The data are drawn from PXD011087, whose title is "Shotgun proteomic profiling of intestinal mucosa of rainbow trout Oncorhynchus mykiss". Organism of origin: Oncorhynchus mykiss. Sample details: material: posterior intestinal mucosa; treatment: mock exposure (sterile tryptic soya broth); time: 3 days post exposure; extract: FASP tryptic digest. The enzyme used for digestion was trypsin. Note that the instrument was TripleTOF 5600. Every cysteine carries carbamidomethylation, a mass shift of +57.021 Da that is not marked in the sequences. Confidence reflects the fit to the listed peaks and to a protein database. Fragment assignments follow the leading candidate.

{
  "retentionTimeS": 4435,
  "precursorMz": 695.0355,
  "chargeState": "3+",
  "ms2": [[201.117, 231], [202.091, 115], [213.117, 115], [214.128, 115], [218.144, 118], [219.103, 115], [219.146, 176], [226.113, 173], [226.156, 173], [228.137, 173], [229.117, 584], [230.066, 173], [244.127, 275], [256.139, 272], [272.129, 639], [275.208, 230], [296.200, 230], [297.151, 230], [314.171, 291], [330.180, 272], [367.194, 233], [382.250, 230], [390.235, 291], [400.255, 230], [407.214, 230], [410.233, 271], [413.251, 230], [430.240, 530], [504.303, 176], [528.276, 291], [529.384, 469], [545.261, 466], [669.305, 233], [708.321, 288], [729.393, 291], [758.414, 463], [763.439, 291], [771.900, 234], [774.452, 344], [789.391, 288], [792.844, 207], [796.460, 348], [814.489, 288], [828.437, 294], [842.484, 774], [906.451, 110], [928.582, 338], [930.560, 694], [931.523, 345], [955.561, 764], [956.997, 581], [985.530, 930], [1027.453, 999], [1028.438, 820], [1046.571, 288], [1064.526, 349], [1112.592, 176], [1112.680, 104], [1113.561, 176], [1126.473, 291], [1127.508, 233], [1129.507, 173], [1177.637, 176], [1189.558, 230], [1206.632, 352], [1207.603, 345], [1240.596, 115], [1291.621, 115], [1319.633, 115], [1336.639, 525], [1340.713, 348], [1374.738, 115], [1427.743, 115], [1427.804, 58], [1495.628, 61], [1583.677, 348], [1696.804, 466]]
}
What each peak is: 275.21 is y2, 390.24 is y3, 1177.64 is y10, 1340.71 is y11, 1427.74 is y12, 771.90 is y13(2+), 828.44 is y14(2+), 957.00 is y17(2+), 228.14 is b3, 906.45 is b9, 931.52 is y8-H2O, 1046.57 is y9-H2O, 297.15 is b4-H2O, 410.23 is b5-H2O
Proposed peptide: LGGSLIDSYLDEGFLLDKK
Conf.: confident, 99%
Monoisotopic mass: 2082.0885 Da; Precursor error: -1.8 ppm; Share of listed intensity explained: 16%; Neutral mass: 2082.085 Da; Order not shown by the fragments: L1-G2, S4-L5, L10-L16